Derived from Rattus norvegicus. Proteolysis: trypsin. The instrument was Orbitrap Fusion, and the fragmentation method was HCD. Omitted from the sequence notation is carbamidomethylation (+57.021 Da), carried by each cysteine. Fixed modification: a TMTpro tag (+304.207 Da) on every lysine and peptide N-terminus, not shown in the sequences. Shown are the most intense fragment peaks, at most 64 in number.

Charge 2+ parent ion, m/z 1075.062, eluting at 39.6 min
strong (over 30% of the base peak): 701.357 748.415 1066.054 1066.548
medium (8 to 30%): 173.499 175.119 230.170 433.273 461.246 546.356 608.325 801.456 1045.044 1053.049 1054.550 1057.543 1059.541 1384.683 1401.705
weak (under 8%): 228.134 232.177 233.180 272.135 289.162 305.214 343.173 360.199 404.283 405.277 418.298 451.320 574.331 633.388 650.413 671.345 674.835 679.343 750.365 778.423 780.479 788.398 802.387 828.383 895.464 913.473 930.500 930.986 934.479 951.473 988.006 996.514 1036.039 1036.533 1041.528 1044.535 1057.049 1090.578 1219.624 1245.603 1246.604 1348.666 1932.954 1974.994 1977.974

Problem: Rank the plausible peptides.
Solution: QISDGEREELNLTANR (99%)

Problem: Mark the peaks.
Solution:
  175.12 y1
  228.13 internal LN
  272.14 y2-NH3
  289.16 y2
  305.21 cleaved tag
  343.17 y3-NH3
  360.20 y3
  405.28 a1
  433.27 b1
  461.25 y4
  546.36 b2
  574.33 y5
  608.33 y10^2
  633.39 b3
  671.35 y6-NH3
  674.84 b9^2
  701.36 y12^2
  748.42 b4
  788.40 b11^2
  801.46 y7
  802.39 y14^2
  895.46 b13^2
  913.47 y8-NH3
  930.50 y8
  930.99 b14^2
  934.48 b6
  988.01 b15^2
  1041.53 y9-H2O
  1059.54 y9
  1066.05 prec-H2O^2
  1066.55 prec-NH3^2
  1090.58 b7
  1219.62 b8
  1348.67 b9
  1384.68 y12-NH3
  1401.71 y12
  1974.99 b15

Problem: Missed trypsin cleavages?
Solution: Number missed: 1, directly after R7.